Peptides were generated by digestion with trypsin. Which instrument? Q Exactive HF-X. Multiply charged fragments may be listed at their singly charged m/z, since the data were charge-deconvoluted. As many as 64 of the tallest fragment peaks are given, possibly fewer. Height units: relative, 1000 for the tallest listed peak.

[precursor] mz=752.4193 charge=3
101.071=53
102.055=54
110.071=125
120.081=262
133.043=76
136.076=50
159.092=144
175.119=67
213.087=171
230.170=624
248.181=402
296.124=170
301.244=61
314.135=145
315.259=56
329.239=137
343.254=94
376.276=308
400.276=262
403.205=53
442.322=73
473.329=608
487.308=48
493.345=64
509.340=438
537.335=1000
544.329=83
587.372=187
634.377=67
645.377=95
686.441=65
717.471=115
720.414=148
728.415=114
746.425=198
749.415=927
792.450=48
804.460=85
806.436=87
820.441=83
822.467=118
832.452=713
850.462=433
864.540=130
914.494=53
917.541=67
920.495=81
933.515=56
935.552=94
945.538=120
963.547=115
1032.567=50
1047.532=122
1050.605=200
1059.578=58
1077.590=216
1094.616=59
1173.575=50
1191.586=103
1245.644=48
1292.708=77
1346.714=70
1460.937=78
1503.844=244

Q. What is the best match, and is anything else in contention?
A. (+229.16)-LGHPDTLNQGEFK(+229.16)ELV (confidence 99%)

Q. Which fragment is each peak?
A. 717.471 [y4]; 864.540 [y5 +F]; 1050.605 [y7 +GE]; 1292.708 [y9 +NQ]; 343.254 [b1 +(+229.16)-L]; 400.276 [b2 +G]; 537.335 [b3 +H]; 749.415 [b5 +PD]; 850.462 [b6 +T]; 963.547 [b7 +L]; 1077.590 [b8 +N]; 832.452 [b6-H2O]; 945.538 [b7-H2O]; 1059.578 [b8-H2O]; 1245.644 [b10-NH3]; 315.259 [a1]; 509.340 [a3]; 822.467 [a6]; 935.552 [a7]; 213.087 [int. PD]; 296.124 [int. PDT-H2O]; 314.135 [int. PDT]; 487.308 [int. K(+229.16)E]; 634.377 [int. EFK(+229.16)]; 101.071 [imm(Q)]; 102.055 [imm(E)]; 110.071 [imm(H)]; 120.081 [imm(F)]; 230.170 [cleaved tag]

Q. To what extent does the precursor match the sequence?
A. The m/z calculates to 752.4194, so the error is -0.1 ppm.

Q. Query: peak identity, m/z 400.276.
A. The ion b2 gives the peak at m/z 400.276; it corresponds to the first 2 residues (LG), charge 1+.

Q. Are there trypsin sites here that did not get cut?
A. missed=1; after K13.